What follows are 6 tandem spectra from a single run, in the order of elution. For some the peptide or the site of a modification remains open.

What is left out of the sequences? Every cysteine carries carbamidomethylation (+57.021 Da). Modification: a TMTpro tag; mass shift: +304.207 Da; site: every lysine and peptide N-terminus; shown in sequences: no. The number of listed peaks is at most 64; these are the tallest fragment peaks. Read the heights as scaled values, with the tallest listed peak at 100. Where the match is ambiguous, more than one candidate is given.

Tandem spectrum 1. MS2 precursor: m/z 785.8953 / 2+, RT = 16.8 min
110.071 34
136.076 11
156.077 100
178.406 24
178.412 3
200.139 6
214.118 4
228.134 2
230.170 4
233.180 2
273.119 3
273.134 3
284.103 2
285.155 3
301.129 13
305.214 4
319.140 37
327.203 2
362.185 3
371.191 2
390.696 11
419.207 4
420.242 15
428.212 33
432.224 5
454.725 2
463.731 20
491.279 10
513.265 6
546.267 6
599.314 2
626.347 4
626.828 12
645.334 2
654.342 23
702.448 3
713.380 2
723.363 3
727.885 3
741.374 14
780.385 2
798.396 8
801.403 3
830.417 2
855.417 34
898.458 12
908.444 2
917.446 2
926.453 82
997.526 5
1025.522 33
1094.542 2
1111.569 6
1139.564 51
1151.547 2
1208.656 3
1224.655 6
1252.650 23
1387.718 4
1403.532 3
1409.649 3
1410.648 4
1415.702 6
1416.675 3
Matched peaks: 156.077 = y(1) +H, 319.140 = y(2) +Y, 432.224 = y(3) +L, 546.267 = y(4) +N, 645.334 = y(5) +V, 830.417 = y(8) +GGA, 917.446 = y(9) +S, 1151.547 = y(11) +AY, 420.242 = b(1) +D, 491.279 = b(2) +A, 654.342 = b(3) +Y, 741.374 = b(4) +S, 798.396 = b(5) +G, 855.417 = b(6) +G, 926.453 = b(7) +A, 1025.522 = b(8) +V, 1139.564 = b(9) +N, 1252.650 = b(10) +L, 1415.702 = b(11) +Y, 301.129 = y(2)-H2O, 723.363 = b(4)-H2O, 780.385 = b(5)-H2O, 908.444 = b(7)-H2O, 626.347 = a(3), 713.380 = a(4), 898.458 = a(7), 997.526 = a(8), 1111.569 = a(9), 1224.655 = a(10), 1387.718 = a(11), 200.139 = int NL-CO, 214.118 = int VN, 228.134 = int NL, 273.119 = int SGGA, 285.155 = int AVN, 327.203 = int VNL, 110.071 = imm(H), 136.076 = imm(Y), 305.214 = intact tag
Hits:
* DAYSGGAVNLYH, 99%
Measured neutral mass: 1569.776 Da; Peptide ends: one end was not made by the enzyme; Stretches of unproven order: none

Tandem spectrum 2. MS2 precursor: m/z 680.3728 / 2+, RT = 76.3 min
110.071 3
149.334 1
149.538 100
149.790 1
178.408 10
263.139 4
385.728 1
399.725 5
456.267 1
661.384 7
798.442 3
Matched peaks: 263.139 = y(2) +PF, 661.384 = b(3) +DLQ, 798.442 = b(4) +H, 399.725 = b(4)++, 456.267 = b(5)++ +I, 110.071 = imm(H)
Hits:
* DLQHIWPF, 99%
Measured neutral mass: 1358.731 Da; Peptide ends: one end was not made by the enzyme; Stretches of unproven order: D1-Q3, P7-F8

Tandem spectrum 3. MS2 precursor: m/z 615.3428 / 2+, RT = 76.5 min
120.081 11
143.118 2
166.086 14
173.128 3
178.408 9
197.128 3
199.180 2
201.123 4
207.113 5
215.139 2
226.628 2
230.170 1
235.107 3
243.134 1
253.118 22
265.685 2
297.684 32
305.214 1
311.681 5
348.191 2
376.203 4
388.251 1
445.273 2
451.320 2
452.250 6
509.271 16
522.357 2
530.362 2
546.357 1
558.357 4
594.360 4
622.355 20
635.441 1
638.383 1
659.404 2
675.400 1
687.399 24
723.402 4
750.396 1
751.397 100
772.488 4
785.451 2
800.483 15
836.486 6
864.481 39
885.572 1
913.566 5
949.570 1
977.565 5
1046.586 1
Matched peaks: 166.086 = y(1) +F, 253.118 = y(2) +S, 452.250 = b(1) +M[+15.9949], 509.271 = b(2) +G, 622.355 = b(3) +I, 751.397 = b(4) +E, 864.481 = b(5) +I, 977.565 = b(6) +L, 235.107 = y(2)-H2O, 348.191 = y(3)-H2O, 445.273 = b(2)-CH4SO, 558.357 = b(3)-CH4SO, 687.399 = b(4)-CH4SO, 800.483 = b(5)-CH4SO, 913.566 = b(6)-CH4SO, 1046.586 = b(7)-H2O, 594.360 = a(3), 723.402 = a(4), 836.486 = a(5), 949.570 = a(6), 173.128 = int LS-CO, 201.123 = int LS, 215.139 = int IE-CO, 243.134 = int IE, 120.081 = imm(F), 305.214 = intact tag
Hits:
* M[+15.9949]GIEILSF, 99%
Measured neutral mass: 1228.671 Da; Peptide ends: one end was not made by the enzyme; Stretches of unproven order: none

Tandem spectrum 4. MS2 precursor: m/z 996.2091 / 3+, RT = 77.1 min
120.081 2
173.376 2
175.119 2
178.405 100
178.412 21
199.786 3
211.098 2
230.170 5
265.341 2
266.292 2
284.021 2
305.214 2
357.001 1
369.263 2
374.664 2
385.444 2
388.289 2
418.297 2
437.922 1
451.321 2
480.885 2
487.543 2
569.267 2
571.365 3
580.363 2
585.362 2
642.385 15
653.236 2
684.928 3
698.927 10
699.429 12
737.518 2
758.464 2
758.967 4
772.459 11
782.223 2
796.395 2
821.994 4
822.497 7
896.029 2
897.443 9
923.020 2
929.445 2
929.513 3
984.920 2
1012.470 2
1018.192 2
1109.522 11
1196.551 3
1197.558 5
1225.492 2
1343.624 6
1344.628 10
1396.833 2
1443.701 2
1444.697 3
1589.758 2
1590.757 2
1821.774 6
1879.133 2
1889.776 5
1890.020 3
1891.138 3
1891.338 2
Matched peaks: 175.119 = y(1) +R, 569.267 = y(5), 796.395 = y(8) +GAV, 897.443 = y(9) +T, 1012.470 = y(10) +D, 1109.522 = y(11) +P, 1196.551 = y(12) +S, 1343.624 = y(13) +F, 1589.758 = y(15) +FV, 737.518 = b(1) +K, 369.263 = b(1)++, 585.362 = b(5)++, 642.385 = b(6)++ +N, 1396.833 = b(7) +L, 698.927 = b(7)++, 772.459 = b(8)++ +F, 821.994 = b(9)++ +V, 120.081 = imm(F), 305.214 = intact tag, 699.429 = b(7)++ iso1, 822.497 = b(9)++ iso1, 1197.558 = y(12) iso1, 1344.628 = y(13) iso1, 1590.757 = y(15) iso1
Hits:
* KPSTFNLFVFSPDTGAVSGSYR with an M+1 precursor, 99%
Measured neutral mass: 2985.605 Da (M+1 peak); Stretches of unproven order: P2-F5, G15-V17, S18-Y21

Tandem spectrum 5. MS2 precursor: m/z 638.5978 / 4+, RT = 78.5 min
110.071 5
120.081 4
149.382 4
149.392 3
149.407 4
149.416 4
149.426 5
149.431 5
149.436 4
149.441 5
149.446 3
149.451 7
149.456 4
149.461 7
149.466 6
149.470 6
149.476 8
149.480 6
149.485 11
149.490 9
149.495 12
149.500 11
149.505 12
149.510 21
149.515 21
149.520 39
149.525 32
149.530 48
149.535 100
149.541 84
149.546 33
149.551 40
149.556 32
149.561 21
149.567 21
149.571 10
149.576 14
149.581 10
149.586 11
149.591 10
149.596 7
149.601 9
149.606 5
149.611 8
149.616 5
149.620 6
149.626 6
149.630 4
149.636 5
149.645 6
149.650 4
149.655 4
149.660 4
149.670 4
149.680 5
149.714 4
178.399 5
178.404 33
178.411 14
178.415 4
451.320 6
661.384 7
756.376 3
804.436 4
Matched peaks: nothing assigned
Hits: not identified
Measured neutral mass: 2550.362 Da

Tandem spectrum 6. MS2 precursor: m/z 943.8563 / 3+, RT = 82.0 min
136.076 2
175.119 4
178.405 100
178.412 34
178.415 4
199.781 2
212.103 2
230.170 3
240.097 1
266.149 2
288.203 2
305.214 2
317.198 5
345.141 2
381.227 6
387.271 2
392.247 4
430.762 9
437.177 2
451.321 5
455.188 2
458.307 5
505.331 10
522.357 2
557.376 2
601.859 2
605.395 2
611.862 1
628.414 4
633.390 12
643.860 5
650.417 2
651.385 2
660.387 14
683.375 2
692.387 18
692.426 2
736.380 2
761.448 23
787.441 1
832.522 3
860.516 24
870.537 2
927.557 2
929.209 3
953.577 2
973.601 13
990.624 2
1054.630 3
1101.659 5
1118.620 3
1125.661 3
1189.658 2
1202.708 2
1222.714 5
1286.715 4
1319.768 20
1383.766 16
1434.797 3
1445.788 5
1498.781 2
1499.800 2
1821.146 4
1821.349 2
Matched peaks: 175.119 = y(1) +R, 288.203 = y(2) +L, 387.271 = y(3) +V, 458.307 = y(4) +A, 557.376 = y(5) +V, 628.414 = y(6) +A, 870.537 = y(8) +EL, 1118.620 = y(10) +TM[+15.9949], 1189.658 = y(11) +A, 1286.715 = y(12) +P, 643.860 = y(12)++, 1383.766 = y(13) +P, 692.387 = y(13)++, 1498.781 = y(14) +D, 392.247 = b(1) +S, 505.331 = b(2) +I, 633.390 = b(3) +Q, 761.448 = b(4) +Q, 860.516 = b(5) +V, 973.601 = b(6) +L, 1101.659 = b(7) +Q, 1202.708 = b(8) +T, 1445.788 = b(10) +QD, 953.577 = y(9)-CH4SO, 1054.630 = y(10)-CH4SO, 1125.661 = y(11)-CH4SO, 1222.714 = y(12)-CH4SO, 611.862 = y(12)-CH4SO++, 1319.768 = y(13)-CH4SO, 660.387 = y(13)-CH4SO++, 683.375 = y(13)-H2O++, 1434.797 = y(14)-CH4SO, 605.395 = a(3), 832.522 = a(5), 266.149 = int PPA, 345.141 = int TQD, 305.214 = intact tag
Hits:
* SIQQVLQTQDPPATM[+15.9949]ELAVAVLR with an M+1 precursor, 99%
Measured neutral mass: 2828.547 Da (M+1 peak); Stretches of unproven order: T14-M15, E16-L17

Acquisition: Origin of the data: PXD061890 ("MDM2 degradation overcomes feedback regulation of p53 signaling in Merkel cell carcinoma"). The specimen is from Homo sapiens. The proteins had been digested by trypsin. MS2 spectra: HCD, acquired on Orbitrap Fusion Lumos.